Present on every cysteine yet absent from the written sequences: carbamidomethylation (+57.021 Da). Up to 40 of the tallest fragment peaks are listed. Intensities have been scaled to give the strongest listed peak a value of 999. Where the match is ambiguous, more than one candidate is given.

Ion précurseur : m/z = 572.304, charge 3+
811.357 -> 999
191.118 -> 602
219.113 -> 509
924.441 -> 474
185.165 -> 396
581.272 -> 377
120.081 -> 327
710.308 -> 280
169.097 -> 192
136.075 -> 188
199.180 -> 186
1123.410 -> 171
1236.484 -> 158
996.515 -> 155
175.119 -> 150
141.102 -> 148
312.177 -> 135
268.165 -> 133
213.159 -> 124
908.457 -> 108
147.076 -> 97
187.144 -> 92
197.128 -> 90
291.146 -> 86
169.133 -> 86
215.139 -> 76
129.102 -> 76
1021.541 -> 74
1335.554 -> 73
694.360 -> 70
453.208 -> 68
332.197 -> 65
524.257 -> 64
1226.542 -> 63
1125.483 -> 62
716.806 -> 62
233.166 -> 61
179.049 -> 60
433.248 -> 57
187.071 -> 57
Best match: ANQLHVSTGIIGPDHR
Reliability: fairly confident, 90%
Share of listed intensity explained: 15%; Bond coverage: 6 of 15; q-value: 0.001; Observed mass: 1713.890 Da; Order taken from the database: A1-G9, P13-D14
What each peak is: 581.27 [y5], 175.12 [y1], 312.18 [y2], 908.46 [b9], 291.15 [y5++], 1021.54 [b10], 694.36 [y6], 524.26 [y4]

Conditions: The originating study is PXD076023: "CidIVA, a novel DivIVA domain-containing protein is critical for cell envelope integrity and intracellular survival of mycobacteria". Sample details: organism: Mycobacterium smegmatis; material: cell lysate immunoprecipitate; treatment: anti-FLAG pull-down; time: 12 h growth. The proteins underwent trypsin digestion. The peptide ions were fragmented by HCD; the mass spectrometer was orbitrap.